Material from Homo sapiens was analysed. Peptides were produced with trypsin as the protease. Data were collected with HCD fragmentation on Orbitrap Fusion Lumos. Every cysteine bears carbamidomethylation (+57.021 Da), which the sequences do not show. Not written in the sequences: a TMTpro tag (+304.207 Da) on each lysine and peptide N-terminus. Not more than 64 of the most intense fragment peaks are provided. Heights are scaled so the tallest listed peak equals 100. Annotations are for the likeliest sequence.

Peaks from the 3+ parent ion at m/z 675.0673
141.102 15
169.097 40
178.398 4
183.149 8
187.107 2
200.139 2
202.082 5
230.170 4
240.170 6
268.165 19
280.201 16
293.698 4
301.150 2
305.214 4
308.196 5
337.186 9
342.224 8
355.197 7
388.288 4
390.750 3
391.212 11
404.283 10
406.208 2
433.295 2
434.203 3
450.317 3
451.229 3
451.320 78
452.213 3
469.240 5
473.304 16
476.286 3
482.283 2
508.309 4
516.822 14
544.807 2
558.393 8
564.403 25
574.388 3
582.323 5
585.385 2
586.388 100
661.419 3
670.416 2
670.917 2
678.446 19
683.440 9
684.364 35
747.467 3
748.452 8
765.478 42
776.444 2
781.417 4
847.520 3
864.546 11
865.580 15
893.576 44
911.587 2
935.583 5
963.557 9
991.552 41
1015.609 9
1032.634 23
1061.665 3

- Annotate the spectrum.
    451.320 y1 +K
  564.403 y2 +I
  678.446 y3 +N
  765.478 y4 +S
  864.546 y5 +V
  935.583 y6 +A
  1032.634 y7 +P
  516.822 y7^2
  670.416 y10^2 +PPI
  404.283 b1 +V
  684.364 b3 +S[Phospho]L
  781.417 b4 +P
  991.552 b6 +PI
  661.419 y3-NH3
  747.467 y4-H2O
  748.452 y4-NH3
  847.520 y5-NH3
  1015.609 y7-NH3
  508.309 y7-NH3^2
  473.304 b2-H3PO4
  586.388 b3-H3PO4
  683.440 b4-H3PO4
  893.576 b6-H3PO4
  1061.665 b8-H3PO4
  963.557 a6
  141.102 int. PA-CO
  169.097 int. PA
  187.107 int. VS
  202.082 int. SN
  268.165 int. PAV
  301.150 int. VSN
  308.196 int. LPP
  355.197 int. PAVS
  469.240 int. PAVSN
  476.286 int. PPIPA
  582.323 int. PAVSNI
  305.214 tag ion
  670.917 y10^2 iso1

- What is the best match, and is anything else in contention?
  VS[Phospho]LPPIPAVSNIK, 0.99

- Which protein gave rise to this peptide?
  Ubiquitin-associated protein 1 (UBAP1, Q9NZ09), residues 252 to 264.